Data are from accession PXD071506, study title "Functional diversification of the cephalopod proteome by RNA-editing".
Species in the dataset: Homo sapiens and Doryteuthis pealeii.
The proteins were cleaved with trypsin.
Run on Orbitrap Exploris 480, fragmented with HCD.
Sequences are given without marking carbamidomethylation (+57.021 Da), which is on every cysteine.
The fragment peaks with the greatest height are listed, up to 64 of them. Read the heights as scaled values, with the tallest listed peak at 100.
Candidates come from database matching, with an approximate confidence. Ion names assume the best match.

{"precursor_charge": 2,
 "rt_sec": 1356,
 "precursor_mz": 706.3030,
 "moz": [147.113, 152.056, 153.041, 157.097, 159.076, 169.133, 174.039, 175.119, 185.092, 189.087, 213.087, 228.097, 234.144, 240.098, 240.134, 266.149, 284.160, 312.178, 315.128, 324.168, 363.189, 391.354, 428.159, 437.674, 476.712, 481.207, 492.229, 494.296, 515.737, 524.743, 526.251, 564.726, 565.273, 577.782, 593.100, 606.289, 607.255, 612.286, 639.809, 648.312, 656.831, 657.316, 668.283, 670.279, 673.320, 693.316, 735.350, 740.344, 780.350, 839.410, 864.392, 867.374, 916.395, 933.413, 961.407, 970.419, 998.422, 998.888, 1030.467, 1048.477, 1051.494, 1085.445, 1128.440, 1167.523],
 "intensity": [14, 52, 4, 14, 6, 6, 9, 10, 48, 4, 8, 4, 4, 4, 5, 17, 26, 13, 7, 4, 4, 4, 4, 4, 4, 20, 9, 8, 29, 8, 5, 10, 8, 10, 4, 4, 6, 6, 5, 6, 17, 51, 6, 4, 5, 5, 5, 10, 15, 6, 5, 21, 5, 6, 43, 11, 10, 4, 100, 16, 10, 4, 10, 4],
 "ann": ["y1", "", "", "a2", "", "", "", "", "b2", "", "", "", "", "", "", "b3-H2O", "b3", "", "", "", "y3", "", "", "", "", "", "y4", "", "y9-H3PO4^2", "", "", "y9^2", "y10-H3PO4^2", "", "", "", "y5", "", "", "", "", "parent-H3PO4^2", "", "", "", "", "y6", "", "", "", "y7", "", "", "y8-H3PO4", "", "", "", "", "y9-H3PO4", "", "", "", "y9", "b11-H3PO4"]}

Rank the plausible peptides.
SPVPS[+79.9663]EKDESEK
Confidence in the match: very strong, 99%
Competing matches: none

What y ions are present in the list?
y1, y3, y4, y5, y6, y7 and y9.

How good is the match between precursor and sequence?
That is an error of -0.1 ppm, since the calculated m/z is 706.3031.

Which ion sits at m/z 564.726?
m/z 564.726 represents y9^2, namely the last 9 residues (PSEKDESEK), charge 2+.

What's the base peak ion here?
The signal at m/z 1030.467 is annotated y9-H3PO4: the last 9 residues (PSEKDESEK), charge 1+ after loss of phosphoric acid.